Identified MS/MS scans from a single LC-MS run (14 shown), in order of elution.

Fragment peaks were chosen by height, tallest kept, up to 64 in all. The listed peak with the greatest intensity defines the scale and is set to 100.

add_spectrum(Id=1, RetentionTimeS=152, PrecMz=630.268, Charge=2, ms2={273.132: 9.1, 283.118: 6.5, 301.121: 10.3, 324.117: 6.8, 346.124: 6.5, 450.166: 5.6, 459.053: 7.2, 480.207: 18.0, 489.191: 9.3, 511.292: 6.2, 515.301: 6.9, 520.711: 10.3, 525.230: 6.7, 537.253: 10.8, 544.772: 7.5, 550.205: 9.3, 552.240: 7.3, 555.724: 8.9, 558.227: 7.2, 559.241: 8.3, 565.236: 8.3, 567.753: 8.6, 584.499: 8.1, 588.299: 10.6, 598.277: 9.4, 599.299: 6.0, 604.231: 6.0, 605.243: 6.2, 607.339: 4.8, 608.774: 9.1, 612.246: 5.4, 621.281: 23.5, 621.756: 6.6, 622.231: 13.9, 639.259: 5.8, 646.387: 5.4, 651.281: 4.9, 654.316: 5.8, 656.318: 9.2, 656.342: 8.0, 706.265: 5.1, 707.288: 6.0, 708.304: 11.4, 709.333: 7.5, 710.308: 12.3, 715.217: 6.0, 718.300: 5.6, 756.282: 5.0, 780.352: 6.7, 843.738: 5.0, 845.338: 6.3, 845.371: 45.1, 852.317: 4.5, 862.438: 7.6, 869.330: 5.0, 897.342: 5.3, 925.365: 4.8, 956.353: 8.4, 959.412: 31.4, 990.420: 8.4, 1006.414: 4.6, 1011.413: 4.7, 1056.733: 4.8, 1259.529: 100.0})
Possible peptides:
  NWNHSEETSR: 99%
Formula: C51H74N18O20
Cleavages seen: 5 of 9
Organism: Mus musculus
Measured neutral mass: 1258.521 Da
Fragment ions:
- 273.132: a2
- 283.118: b2-H2O
- 346.124: internal SEE
- 480.207: y8^2+
- 621.281: y5
- 621.756: precursor-NH3^2+
- 622.231: b5-NH3
- 639.259: b5
- 708.304: y6
- 845.371: y7
- 897.342: b7
- 959.412: y8
- 1259.529: precursor

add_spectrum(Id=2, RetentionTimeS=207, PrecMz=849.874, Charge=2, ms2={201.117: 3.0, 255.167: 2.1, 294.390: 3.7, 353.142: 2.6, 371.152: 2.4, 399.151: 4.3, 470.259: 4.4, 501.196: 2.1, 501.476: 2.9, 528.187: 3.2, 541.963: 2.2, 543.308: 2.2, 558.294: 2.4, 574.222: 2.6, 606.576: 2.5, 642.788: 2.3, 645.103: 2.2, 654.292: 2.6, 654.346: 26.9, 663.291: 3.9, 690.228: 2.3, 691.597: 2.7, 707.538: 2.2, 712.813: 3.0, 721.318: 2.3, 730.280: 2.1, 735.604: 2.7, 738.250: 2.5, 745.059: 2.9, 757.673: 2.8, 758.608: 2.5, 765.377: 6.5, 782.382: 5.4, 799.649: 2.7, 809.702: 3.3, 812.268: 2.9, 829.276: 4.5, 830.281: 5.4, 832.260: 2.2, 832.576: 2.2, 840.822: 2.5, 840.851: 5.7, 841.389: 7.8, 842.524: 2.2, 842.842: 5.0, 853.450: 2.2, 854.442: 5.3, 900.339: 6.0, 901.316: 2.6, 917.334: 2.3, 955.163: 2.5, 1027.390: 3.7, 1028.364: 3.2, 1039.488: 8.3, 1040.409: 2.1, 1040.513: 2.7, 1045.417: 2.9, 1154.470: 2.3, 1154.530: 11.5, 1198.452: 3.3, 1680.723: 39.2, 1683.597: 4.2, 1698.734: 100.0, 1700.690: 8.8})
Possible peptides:
  QESAEDGEAQPSPEPK: 90%
Formula: C69H107N19O31
Cleavages seen: 7 of 15
Organism: Mus musculus
Measured neutral mass: 1697.733 Da
Fragment ions:
- 399.151: b4-NH3
- 470.259: y4
- 528.187: b5-NH3
- 654.346: y6
- 712.813: y14-NH3^2+
- 721.318: y14^2+
- 765.377: y7-NH3
- 829.276: b8-NH3
- 853.450: y8
- 900.339: b9-NH3
- 917.334: b9
- 1027.390: b10-H2O
- 1028.364: b10-NH3
- 1039.488: y10
- 1045.417: b10
- 1154.530: y11
- 1698.734: precursor

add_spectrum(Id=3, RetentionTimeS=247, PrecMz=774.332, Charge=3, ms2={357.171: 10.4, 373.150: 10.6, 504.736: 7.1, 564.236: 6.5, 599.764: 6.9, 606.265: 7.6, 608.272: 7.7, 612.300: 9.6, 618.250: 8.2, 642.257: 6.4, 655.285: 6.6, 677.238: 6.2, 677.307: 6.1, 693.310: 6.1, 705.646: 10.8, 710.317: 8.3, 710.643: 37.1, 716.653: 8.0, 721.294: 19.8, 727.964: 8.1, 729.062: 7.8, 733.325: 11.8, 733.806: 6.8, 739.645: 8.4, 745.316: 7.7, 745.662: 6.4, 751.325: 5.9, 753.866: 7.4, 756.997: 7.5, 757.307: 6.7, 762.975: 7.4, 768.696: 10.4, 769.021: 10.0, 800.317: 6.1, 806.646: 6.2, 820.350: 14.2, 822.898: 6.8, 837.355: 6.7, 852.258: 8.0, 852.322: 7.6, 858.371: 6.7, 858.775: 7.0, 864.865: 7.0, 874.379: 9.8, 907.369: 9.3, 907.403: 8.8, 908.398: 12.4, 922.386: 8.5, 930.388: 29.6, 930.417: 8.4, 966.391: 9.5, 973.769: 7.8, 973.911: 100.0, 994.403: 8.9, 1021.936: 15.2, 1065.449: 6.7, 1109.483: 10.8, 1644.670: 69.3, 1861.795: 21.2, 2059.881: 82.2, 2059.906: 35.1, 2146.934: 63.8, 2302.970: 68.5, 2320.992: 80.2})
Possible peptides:
  SSSLSNTPHASEESSVDEDQSK: 90%
Formula: C91H145N27O44
Cleavages seen: 10 of 21
Organism: Mus musculus
Measured neutral mass: 2319.974 Da
Fragment ions:
- 357.171: b4-H2O
- 599.764: b12^2+
- 606.265: y5
- 618.250: y11-NH3^2+
- 655.285: b13-H2O^2+
- 677.307: b7
- 721.294: y6
- 751.325: b15^2+
- 858.371: b17^2+
- 864.865: y16-NH3^2+
- 907.403: y8
- 930.388: y17^2+
- 973.911: y18^2+
- 1021.936: y19-NH3^2+
- 1065.449: y20-NH3^2+
- 1644.670: y15
- 2059.906: y19
- 2146.934: y20
- 2320.992: precursor

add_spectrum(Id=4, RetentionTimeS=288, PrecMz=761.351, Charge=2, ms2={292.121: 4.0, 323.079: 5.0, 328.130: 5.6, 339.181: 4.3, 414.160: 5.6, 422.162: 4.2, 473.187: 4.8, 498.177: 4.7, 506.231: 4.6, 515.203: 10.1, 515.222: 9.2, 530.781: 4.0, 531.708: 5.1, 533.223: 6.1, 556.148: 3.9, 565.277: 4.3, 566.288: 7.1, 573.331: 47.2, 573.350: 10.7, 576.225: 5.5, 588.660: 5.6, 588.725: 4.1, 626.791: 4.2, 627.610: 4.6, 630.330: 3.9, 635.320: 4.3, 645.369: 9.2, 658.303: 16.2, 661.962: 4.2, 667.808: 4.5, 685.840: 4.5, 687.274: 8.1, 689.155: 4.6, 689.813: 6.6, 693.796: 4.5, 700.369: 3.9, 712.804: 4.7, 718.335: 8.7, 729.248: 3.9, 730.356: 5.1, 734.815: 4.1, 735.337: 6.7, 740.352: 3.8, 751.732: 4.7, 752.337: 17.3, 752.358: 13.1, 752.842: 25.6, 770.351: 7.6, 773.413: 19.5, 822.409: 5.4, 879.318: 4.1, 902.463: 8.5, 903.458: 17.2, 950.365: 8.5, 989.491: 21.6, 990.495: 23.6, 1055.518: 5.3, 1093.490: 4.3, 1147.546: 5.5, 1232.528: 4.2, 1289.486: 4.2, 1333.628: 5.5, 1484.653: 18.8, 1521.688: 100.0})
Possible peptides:
  STGEGTSEEAPLSTR: 90%
Formula: C60H100N18O28
Cleavages seen: 6 of 14
Organism: Mus musculus
Measured neutral mass: 1520.687 Da
Fragment ions:
- 414.160: b5-H2O
- 515.203: b6-H2O
- 533.223: b6
- 565.277: y11-H2O^2+
- 573.331: y5
- 658.303: y13-H2O^2+
- 752.358: precursor-H2O^2+
- 752.842: precursor-NH3^2+
- 773.413: y7
- 902.463: y8
- 989.491: y9
- 990.495: y9 13C
- 1147.546: y11
- 1333.628: y13

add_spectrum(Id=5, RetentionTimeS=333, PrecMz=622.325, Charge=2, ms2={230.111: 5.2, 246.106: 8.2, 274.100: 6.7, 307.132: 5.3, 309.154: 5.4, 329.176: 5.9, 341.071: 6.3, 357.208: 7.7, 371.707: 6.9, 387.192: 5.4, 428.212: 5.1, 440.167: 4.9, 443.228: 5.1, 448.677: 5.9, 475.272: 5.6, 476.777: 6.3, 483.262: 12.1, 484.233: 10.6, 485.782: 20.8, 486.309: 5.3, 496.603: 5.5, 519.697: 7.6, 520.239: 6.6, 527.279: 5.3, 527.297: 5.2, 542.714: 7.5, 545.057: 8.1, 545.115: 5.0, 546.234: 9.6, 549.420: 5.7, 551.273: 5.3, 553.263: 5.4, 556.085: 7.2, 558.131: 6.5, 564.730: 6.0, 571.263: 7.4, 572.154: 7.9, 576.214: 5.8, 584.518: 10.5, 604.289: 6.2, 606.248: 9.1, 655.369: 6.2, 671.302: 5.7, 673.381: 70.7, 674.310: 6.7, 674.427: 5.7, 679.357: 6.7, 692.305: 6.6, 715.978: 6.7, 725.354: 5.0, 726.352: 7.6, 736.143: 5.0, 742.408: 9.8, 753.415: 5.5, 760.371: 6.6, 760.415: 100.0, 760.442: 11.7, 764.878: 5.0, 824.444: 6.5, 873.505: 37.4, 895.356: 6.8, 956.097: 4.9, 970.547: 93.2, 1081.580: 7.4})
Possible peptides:
  SGEPLSPTQTVK: 90%
Formula: C53H90N14O20
Cleavages seen: 4 of 11
Organism: Mus musculus
Measured neutral mass: 1242.635 Da
Fragment ions:
- 230.111: internal TQ
- 246.106: a3
- 274.100: b3
- 329.176: internal QTV
- 371.707: y7-H2O^2+
- 428.212: internal PTQT
- 476.777: y9-H2O^2+
- 484.233: b5
- 485.782: y9^2+
- 527.279: internal PTQTV
- 553.263: b6-H2O
- 571.263: b6
- 655.369: y6-H2O
- 673.381: y6
- 742.408: y7-H2O
- 760.415: y7
- 873.505: y8
- 970.547: y9
- 1081.580: y10-H2O

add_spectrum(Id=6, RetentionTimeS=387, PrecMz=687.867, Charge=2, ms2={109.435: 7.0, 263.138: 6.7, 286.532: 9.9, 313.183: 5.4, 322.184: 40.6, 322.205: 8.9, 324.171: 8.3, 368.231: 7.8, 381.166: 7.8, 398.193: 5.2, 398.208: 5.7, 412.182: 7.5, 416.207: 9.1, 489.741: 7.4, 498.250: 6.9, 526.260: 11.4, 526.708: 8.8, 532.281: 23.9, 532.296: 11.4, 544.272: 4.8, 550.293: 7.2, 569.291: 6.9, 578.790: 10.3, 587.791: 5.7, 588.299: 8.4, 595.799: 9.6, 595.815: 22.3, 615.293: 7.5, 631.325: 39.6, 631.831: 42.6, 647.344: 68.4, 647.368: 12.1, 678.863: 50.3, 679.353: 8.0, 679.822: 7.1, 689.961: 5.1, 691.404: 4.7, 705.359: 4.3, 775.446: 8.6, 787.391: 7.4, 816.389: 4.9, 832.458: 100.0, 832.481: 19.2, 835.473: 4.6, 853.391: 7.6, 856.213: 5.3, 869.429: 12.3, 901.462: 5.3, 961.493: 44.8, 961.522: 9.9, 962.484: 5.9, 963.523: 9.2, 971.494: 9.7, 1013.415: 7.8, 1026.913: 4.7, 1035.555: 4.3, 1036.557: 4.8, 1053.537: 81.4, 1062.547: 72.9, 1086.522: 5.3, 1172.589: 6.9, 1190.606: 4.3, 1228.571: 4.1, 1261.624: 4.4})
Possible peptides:
  IAQTEGKPLDFR: 99%
Formula: C61H99N17O19
Cleavages seen: 9 of 11
Organism: Mus musculus
Measured neutral mass: 1373.719 Da
Fragment ions:
- 313.183: b3
- 322.184: y2
- 416.207: internal TEGK
- 532.281: y4-H2O
- 550.293: y4
- 595.799: y10^2+
- 631.325: y11^2+
- 631.831: y11^2+ 13C
- 647.344: y5
- 678.863: precursor-H2O^2+
- 679.353: precursor-NH3^2+
- 775.446: y6
- 832.458: y7
- 961.493: y8
- 1053.537: b10
- 1062.547: y9
- 1172.589: y10-H2O
- 1190.606: y10

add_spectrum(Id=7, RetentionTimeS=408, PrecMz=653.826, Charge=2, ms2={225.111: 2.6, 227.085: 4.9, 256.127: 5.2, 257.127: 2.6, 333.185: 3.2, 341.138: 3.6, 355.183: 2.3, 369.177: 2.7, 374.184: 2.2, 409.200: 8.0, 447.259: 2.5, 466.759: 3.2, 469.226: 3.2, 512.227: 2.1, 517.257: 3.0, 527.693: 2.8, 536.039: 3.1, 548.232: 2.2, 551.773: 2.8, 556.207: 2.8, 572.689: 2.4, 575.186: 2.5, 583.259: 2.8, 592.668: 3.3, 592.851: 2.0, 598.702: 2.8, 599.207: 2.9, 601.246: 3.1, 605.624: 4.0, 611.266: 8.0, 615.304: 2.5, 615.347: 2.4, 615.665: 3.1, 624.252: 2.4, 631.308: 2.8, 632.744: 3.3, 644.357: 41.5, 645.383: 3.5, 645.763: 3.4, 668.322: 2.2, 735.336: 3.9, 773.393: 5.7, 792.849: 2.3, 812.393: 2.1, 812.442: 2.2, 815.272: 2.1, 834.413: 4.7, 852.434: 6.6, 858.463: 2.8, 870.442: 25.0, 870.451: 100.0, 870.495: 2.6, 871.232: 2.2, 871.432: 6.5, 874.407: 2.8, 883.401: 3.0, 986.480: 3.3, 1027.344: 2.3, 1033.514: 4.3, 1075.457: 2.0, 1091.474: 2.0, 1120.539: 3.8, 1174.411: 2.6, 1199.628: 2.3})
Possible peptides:
  VSSYPEPTGELK: 90%
Formula: C58H91N13O21
Cleavages seen: 5 of 11
Organism: Mus musculus
Measured neutral mass: 1305.637 Da
Fragment ions:
- 256.127: b3-H2O
- 517.257: y9^2+
- 551.773: y10-H2O^2+
- 611.266: internal PEPTGE
- 644.357: y6
- 773.393: y7
- 852.434: y8-H2O
- 870.451: y8
- 1033.514: y9
- 1120.539: y10

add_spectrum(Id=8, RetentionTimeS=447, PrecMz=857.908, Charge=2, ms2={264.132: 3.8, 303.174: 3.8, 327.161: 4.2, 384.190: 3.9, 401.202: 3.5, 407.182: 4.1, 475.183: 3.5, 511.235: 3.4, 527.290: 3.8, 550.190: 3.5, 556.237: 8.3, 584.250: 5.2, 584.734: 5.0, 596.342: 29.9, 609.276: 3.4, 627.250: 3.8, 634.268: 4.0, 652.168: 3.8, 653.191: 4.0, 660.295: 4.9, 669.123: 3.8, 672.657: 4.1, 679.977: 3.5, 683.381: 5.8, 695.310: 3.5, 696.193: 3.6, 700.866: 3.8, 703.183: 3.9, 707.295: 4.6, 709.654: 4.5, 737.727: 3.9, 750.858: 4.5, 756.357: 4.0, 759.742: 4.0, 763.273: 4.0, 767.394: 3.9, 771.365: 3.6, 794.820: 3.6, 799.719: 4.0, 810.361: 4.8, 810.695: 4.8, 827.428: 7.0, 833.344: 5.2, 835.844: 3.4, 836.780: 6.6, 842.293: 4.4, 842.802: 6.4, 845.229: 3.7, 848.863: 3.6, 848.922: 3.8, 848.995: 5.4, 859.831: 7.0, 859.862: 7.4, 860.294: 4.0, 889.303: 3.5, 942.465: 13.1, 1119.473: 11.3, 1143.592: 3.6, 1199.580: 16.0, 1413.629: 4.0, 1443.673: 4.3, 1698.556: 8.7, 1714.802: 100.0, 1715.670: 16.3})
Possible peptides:
  EEGLSGSIDSGSPPVQR: 90%
Formula: C70H115N21O29
Cleavages seen: 7 of 16
Organism: Mus musculus
Measured neutral mass: 1713.801 Da
Fragment ions:
- 303.174: y2
- 596.342: y5
- 660.295: b7
- 683.381: y6
- 827.428: y8
- 848.922: precursor-H2O^2+
- 942.465: y9
- 1119.473: b12
- 1199.580: y12
- 1714.802: precursor

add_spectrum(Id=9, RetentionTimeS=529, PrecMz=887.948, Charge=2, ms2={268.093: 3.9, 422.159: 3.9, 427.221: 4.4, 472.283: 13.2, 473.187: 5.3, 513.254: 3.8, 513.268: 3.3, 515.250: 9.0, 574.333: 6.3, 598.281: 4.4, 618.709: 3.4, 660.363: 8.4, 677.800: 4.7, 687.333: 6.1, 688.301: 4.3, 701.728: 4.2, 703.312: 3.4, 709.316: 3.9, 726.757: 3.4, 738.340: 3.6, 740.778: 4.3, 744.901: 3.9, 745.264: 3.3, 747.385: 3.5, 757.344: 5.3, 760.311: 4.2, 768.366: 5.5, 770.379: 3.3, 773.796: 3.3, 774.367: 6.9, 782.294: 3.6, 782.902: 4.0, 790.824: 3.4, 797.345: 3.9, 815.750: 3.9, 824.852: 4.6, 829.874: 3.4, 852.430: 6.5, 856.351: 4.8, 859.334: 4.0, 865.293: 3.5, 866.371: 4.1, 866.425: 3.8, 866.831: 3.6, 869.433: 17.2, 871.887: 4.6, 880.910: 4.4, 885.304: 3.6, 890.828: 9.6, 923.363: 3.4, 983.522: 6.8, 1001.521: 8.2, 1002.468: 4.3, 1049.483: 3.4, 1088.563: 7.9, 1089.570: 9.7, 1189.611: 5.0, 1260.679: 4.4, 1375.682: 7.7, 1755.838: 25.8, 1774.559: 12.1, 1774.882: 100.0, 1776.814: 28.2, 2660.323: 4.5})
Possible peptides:
  AGASIDATSINNSTPLSR: 90%
Formula: C72H123N23O29
Cleavages seen: 8 of 17
Organism: Mus musculus
Measured neutral mass: 1773.881 Da
Fragment ions:
- 472.283: y4
- 515.250: b6
- 660.363: y6
- 687.333: b8
- 774.367: b9
- 852.430: y17^2+
- 869.433: b10-H2O
- 983.522: y9-H2O
- 1001.521: y9
- 1088.563: y10
- 1089.570: y10 13C
- 1189.611: y11
- 1260.679: y12
- 1375.682: y13
- 1774.882: precursor

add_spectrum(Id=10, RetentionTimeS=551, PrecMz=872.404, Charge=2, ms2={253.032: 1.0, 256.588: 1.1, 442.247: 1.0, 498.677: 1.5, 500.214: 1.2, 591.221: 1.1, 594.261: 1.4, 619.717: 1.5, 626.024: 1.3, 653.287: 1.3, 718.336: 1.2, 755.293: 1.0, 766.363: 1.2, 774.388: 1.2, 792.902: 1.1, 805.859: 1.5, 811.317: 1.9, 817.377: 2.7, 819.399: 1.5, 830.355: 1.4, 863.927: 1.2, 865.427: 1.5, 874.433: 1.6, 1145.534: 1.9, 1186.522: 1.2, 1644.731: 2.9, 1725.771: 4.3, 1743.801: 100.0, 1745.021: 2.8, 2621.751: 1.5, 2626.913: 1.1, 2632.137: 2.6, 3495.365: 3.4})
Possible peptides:
  VPSWEDNVVC[Carbamidomethyl]SQPAR: 90%
Formula: C74H114N22O25S
Cleavages seen: 4 of 14
Organism: Mus musculus
Measured neutral mass: 1742.793 Da
Fragment ions:
- 718.336: y6
- 811.317: b7-NH3
- 1145.534: y10
- 1186.522: b10
- 1644.731: y14
- 1743.801: precursor

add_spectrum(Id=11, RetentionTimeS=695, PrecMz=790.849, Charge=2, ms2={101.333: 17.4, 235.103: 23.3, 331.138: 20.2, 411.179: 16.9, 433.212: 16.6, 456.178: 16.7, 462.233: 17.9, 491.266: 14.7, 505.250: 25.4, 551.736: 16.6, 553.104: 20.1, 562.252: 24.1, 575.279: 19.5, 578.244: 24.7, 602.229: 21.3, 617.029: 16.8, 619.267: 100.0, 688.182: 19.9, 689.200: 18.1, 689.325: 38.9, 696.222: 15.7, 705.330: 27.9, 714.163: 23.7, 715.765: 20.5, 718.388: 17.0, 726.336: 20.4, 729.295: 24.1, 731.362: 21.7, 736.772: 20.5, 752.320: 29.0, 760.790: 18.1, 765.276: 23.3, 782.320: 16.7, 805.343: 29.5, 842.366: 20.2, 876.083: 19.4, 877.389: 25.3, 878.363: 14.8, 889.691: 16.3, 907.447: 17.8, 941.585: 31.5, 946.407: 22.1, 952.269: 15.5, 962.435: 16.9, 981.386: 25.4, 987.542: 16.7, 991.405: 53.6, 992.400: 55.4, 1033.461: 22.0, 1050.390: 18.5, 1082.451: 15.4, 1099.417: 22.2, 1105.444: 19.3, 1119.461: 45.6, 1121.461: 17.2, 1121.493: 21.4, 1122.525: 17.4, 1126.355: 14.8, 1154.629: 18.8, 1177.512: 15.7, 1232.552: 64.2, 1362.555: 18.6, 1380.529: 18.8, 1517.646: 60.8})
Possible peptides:
  NSFLQDAWGEEER: 99%
Formula: C68H97N19O25
Cleavages seen: 8 of 12
Organism: Mus musculus
Measured neutral mass: 1579.683 Da
Fragment ions:
- 331.138: b3-H2O
- 433.212: y3
- 462.233: b4
- 551.736: y9-NH3^2+
- 562.252: y4
- 619.267: y5
- 705.330: b6
- 805.343: y6
- 962.435: b8
- 991.405: y8
- 992.400: y8 13C
- 1119.461: y9
- 1232.552: y10

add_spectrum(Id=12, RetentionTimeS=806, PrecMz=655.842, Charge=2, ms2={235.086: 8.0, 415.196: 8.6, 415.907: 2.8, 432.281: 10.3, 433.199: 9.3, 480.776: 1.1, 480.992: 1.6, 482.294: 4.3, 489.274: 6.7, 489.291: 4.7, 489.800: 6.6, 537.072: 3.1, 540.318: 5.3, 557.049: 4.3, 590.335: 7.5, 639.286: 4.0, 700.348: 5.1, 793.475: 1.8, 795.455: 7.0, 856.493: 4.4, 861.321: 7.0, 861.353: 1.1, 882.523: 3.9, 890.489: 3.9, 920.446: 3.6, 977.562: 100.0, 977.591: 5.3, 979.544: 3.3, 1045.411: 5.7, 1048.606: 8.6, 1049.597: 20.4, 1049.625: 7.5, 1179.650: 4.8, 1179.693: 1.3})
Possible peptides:
  MMAPSFTLATIK: 90%
Formula: C59H99N13O16S2
Cleavages seen: 5 of 11
Organism: Mus musculus
Measured neutral mass: 1309.669 Da
Fragment ions:
- 432.281: y4
- 480.776: y9-NH3^2+
- 489.291: y9^2+
- 590.335: y11^2+
- 793.475: y7
- 977.562: y9
- 1048.606: y10
- 1179.650: y11

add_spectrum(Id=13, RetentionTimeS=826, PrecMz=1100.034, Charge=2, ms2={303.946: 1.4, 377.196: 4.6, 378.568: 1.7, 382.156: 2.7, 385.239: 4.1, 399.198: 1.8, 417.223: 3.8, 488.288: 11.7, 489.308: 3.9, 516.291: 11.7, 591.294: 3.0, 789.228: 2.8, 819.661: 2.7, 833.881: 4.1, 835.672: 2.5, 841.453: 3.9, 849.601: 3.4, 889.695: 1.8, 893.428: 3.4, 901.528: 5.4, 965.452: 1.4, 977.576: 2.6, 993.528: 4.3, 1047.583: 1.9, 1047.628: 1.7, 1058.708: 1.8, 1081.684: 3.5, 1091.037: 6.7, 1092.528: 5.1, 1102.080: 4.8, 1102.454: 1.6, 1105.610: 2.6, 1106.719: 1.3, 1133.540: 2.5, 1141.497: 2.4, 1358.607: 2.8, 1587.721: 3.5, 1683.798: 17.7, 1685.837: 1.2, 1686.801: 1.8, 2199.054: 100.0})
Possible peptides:
  LMTAVPDLYSDSTLTVDTEK: 90%
Formula: C95H155N21O36S
Cleavages seen: 6 of 19
Organism: Mus musculus
Measured neutral mass: 2198.053 Da
Fragment ions:
- 377.196: y3
- 399.198: b4-H2O
- 417.223: b4
- 488.288: a5
- 516.291: b5
- 591.294: y5
- 833.881: y15-NH3^2+
- 841.453: b8
- 993.528: y9
- 1091.037: precursor-H2O^2+
- 1358.607: y12
- 1683.798: y15

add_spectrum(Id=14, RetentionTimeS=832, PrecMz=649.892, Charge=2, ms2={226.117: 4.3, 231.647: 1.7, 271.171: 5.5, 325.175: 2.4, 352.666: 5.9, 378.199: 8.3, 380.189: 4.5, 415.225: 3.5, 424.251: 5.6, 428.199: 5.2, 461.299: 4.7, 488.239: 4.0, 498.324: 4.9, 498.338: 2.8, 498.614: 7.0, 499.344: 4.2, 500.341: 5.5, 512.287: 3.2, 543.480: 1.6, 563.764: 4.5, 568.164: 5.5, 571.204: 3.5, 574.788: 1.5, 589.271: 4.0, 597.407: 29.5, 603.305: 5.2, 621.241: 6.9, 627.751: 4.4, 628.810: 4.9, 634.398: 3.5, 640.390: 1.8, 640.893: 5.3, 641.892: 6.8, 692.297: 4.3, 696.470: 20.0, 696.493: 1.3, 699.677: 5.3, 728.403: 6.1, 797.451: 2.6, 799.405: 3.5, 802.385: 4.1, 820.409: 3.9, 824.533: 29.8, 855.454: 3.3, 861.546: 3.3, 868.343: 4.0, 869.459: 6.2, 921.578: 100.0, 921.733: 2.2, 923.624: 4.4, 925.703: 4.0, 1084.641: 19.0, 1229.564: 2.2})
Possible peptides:
  TLYPQVVPLIR: 99%
Formula: C62H103N15O15
Cleavages seen: 6 of 10
Organism: Mus musculus
Measured neutral mass: 1297.769 Da
Fragment ions:
- 226.117: internal PQ
- 271.171: y2-NH3
- 378.199: b3
- 424.251: internal PQVV
- 461.299: y8^2+
- 498.338: y4
- 597.407: y5
- 603.305: b5
- 640.893: precursor-H2O^2+
- 696.470: y6
- 824.533: y7
- 921.578: y8
- 1084.641: y9

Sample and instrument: The sample material stems from Mus musculus. The study maps the interaction partners of the meiotic protein TESMIN in mouse testicular germ cells. Transgenic mice expressing TESMIN fused to BioID2 or TurboID, on Tesmin knockout or heterozygous backgrounds, were compared with wild type. Anti-FLAG immunoprecipitation and streptavidin pull-down of biotinylated proteins were followed by mass spectrometry; biotin was supplied in culture medium or by injection. Proteins were subjected to digestion with trypsin. The instrument in this experiment was timsTOF Pro.